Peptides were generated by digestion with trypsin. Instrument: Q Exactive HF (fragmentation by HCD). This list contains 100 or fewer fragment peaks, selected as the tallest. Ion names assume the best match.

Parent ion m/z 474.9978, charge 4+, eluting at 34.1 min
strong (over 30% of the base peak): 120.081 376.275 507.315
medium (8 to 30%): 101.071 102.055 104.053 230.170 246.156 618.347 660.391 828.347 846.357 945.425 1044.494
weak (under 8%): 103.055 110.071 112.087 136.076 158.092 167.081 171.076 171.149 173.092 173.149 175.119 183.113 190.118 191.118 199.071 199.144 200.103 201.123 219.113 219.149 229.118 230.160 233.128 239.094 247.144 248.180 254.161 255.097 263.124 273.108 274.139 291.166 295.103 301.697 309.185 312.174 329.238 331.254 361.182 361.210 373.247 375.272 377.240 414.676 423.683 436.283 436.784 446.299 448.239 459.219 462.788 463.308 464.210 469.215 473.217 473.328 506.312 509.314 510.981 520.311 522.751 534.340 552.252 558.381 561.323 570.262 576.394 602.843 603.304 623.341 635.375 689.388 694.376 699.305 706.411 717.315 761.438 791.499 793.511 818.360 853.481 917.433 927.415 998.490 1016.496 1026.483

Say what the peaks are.
imm F: 120.081
y(1): 376.275
y(2): 507.315
tag ion: 230.170
b(8): 945.425
y(3)-NH3: 618.347
b(7): 846.357
b(9): 1044.494
imm Q: 101.071
a(1): 102.055
imm M: 104.053
b(7)-H2O: 828.347
y(3): 635.375
b(8)-H2O: 927.415
b(6)-H2O: 699.305
b(8)^2: 473.217
b(9)-H2O: 1026.483
b(4)-H2O: 469.215
a(9): 1016.496
int FA: 219.113
int FA-CO: 191.118
int VF-CO: 219.149
int EV: 229.118
int AQ: 200.103
int VF: 247.144
b(5)-H2O: 570.262
b(7)^2: 423.683
b(6): 717.315
y(4)-NH3: 689.388
y(4): 706.411
int EV-CO: 201.123
a(8): 917.433
int VV-CO: 171.149
imm R-NH3: 112.087
b(7)-H2O^2: 414.676
b(8)-H2O^2: 464.210
b(9)^2: 522.751
y(2)^2: 254.161
int VV: 199.144
a(7): 818.360
y(5): 853.481
b(2)-H2O: 199.071

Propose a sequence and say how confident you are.
ESNRTEEVVFAQMK(tmt)
Est. probability: 99%